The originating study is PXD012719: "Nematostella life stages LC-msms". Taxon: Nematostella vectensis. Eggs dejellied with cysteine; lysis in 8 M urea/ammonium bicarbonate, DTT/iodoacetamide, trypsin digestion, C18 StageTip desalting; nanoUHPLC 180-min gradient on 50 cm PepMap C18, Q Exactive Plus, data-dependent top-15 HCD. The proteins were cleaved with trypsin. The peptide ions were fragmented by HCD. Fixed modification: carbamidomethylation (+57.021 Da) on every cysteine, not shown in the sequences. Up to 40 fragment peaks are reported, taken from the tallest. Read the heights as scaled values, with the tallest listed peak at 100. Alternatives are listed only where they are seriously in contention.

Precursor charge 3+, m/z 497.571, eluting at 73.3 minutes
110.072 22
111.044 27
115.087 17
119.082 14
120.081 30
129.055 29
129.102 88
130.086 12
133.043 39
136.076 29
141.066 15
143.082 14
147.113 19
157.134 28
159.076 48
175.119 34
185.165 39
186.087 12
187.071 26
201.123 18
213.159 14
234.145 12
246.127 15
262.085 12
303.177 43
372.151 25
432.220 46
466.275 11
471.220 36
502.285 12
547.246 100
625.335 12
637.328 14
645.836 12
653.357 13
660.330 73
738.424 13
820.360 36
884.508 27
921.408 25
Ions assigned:
175.119 y1 +R
303.177 y2 +Q
432.220 y3 +E
547.246 y4 +D
660.330 y5 +L
820.360 y6 +C
921.408 y7 +T
187.071 b2 +DA
372.151 b4 +QG
471.220 b5 +V
159.076 a2
186.087 internal-QG
201.123 internal-VT
262.085 internal-TC
133.043 immonium C(cam)
Proposed peptide: DAQGVVTCLDEQR (confident, 99%)
Elemental formula: C59H99N19O24S
Calculated mass: 1489.6831 Da
Intensity explained: 52%
Bond coverage: 10 of 12
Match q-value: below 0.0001
Protein match: E1 ubiquitin-activating enzyme (NEMVEDRAFT_v1g129964, A7SSG6)
Species: Nematostella vectensis